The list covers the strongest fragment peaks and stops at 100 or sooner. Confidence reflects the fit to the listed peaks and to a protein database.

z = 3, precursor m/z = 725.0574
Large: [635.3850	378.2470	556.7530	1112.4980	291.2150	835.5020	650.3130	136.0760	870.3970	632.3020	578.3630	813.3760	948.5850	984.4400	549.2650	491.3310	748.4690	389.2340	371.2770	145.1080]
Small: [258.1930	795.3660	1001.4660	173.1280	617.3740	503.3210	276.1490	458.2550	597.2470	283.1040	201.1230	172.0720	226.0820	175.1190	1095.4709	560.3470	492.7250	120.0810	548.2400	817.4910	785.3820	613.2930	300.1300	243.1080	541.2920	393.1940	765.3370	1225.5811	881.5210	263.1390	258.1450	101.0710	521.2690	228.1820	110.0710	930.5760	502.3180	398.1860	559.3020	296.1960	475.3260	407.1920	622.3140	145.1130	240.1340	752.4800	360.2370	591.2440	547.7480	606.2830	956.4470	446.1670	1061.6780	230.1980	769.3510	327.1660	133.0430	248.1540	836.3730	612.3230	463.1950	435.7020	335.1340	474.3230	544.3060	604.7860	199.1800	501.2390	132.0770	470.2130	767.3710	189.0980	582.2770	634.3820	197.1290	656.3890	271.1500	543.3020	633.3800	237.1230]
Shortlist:
  [iTRAQ4plex]-MIC[Carbamidomethyl]TYGNQILSLGSLSK[iTRAQ4plex] (prob. 99%)
Modifications: an iTRAQ 4-plex tag on the N-terminus, carbamidomethylation on C3 and an iTRAQ 4-plex tag on K17; Formula: C89[13C]6H161N23[15N]2O28S2; Matched intensity: 70%; Bond coverage: 16 of 16; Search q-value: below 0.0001; Protein: Ran-binding protein 17 (Ranbp17, Q99NF8); Residues: 803-819; Taxon: Mus musculus; Observed mass: 2172.150 Da; Residues whose order the peaks leave open: none
Explained peaks: 101.07 -> imm. Q, 133.04 -> imm. C(cam), 136.08 -> imm. Y, 145.11 -> cleaved tag, 172.07 -> GN internal, 173.13 -> LS-CO internal, 201.12 -> LS internal, 240.13 -> SLG-H2O internal, 243.11 -> NQ internal, 248.15 -> a1, 258.15 -> SLG internal, 276.15 -> b1, 291.22 -> y1, 300.13 -> GNQ internal, 335.13 -> YGN internal, 360.24 -> y2-H2O, 378.25 -> y2, 389.23 -> b2, 463.20 -> YGNQ internal, 491.33 -> y3, 521.27 -> a3, 549.27 -> b3, 560.35 -> y4-H2O, 578.36 -> y4, 617.37 -> y5-H2O, 622.31 -> a4, 632.30 -> b4-H2O, 635.39 -> y5, 650.31 -> b4, 748.47 -> y6, 785.38 -> a5, 795.37 -> b5-H2O, 813.38 -> b5, 817.49 -> y7-H2O, 835.50 -> y7, 870.40 -> b6, 930.58 -> y8-H2O, 948.59 -> y8, 956.45 -> a7, 984.44 -> b7, 1061.68 -> y9, 1095.47 -> b8-NH3, 1112.50 -> b8, 1225.58 -> b9

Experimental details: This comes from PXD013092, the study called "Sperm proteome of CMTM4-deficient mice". The sample was taken from Mus musculus. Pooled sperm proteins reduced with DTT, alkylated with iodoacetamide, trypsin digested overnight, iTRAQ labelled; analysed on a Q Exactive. The sample: material: sperm; itraq mix: Cmtm4 knockout and wild type. Digestion: trypsin. The spectra were recorded on Q Exactive.